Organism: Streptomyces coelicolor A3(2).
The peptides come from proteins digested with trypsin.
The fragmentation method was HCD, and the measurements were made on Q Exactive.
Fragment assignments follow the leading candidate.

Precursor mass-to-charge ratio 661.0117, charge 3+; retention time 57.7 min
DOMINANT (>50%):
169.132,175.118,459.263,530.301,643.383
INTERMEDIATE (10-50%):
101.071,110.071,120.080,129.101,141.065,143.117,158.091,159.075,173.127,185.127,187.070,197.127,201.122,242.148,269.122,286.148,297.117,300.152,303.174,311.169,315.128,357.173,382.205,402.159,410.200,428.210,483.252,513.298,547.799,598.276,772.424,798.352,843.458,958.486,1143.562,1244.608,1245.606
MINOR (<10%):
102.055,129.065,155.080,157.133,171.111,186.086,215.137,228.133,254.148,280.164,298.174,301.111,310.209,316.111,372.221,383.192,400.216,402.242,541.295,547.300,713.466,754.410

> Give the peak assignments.
- y1 +R, 175.118
- y2 +Q, 303.174
- y3 +V, 402.242
- y4 +G, 459.263
- y5 +A, 530.301
- y6 +L, 643.383
- y7 +E, 772.424
- y8 +A, 843.458
- y9 +D, 958.486
- y11 +GQ, 1143.562
- y12 +T, 1244.608
- b2 +AG, 129.065
- b3 +I, 242.148
- b5 +AD, 428.210
- b6 +I, 541.295
- y1-NH3, 158.091
- y2-NH3, 286.148
- y7-H2O, 754.410
- b5-H2O, 410.200
- a2, 101.071
- a5, 400.216
- a6, 513.298
- int. TG-H2O, 141.065
- int. GI-CO, 143.117
- int. IA-CO, 157.133
- int. TG, 159.075
- int. PV-CO, 169.132
- int. GI, 171.111
- int. VT-CO, 173.127
- int. IA, 185.127
- int. GQ, 186.086
- int. AD, 187.070
- int. PV, 197.127
- int. VT, 201.122
- int. VQ, 228.133
- int. PVT-H2O, 280.164
- int. PVT, 298.174
- int. IAD, 300.152
- int. GQD, 301.111
- int. IPV, 310.209
- int. QDA, 315.128
- int. DAE, 316.111
- int. GIAD, 357.173
- int. TGQD, 402.159
- int. PVTGQ, 483.252
- int. PVTGQD, 598.276
- imm E, 102.055
- y12 M+1, 1245.606

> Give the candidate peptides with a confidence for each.
AGIADIPVTGQDAELAGVQR - 0.99

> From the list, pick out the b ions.
b2, b3, b5 and b6.

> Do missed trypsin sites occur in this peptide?
The peptide contains none.

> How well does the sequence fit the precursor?
The error is -7.2 ppm, given a calculated m/z of 661.0165.